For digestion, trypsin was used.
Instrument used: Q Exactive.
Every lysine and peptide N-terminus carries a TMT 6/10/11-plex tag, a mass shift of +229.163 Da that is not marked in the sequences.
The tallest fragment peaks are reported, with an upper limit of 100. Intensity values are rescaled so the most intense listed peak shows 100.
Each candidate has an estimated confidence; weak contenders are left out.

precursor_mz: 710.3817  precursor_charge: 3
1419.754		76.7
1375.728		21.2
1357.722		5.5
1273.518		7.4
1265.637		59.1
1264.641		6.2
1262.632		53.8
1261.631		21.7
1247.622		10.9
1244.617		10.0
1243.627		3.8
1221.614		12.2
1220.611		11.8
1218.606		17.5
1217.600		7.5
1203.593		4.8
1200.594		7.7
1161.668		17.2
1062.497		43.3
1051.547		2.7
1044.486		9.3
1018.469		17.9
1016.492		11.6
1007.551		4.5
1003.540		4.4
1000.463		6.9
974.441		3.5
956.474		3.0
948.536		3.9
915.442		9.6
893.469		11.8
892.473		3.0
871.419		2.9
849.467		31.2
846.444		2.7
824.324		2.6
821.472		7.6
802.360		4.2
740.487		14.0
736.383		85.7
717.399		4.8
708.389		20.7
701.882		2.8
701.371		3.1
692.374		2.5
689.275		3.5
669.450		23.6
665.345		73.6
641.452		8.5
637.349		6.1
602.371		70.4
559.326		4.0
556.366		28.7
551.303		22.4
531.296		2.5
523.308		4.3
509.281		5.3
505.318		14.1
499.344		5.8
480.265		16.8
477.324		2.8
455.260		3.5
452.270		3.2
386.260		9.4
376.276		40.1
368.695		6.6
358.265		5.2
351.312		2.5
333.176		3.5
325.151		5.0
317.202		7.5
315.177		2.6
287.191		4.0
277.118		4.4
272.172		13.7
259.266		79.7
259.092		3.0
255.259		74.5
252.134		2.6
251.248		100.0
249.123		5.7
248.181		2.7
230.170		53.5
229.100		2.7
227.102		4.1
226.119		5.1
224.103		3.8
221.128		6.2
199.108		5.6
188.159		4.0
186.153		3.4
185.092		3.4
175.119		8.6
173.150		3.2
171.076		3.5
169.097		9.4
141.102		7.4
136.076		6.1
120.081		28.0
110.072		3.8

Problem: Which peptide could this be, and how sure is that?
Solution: SYANALVSTFEDPEK, probability 0.90

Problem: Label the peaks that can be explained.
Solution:
- imm. F, 120.08
- imm. Y, 136.08
- tag ion, 230.17
- b(1), 317.20
- y(1)-H2O, 358.27
- y(1), 376.28
- a(2), 452.27
- b(2), 480.27
- y(2), 505.32
- a(3), 523.31
- b(3), 551.30
- y(3), 602.37
- a(4), 637.35
- b(4), 665.35
- a(5), 708.39
- y(4), 717.40
- b(5), 736.38
- a(6), 821.47
- y(5), 846.44
- b(6), 849.47
- b(7), 948.54
- y(10)-H2O, 1375.73

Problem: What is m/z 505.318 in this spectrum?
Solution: m/z 505.318 corresponds to y(2), i.e. the last 2 residues (EK), charge 1+.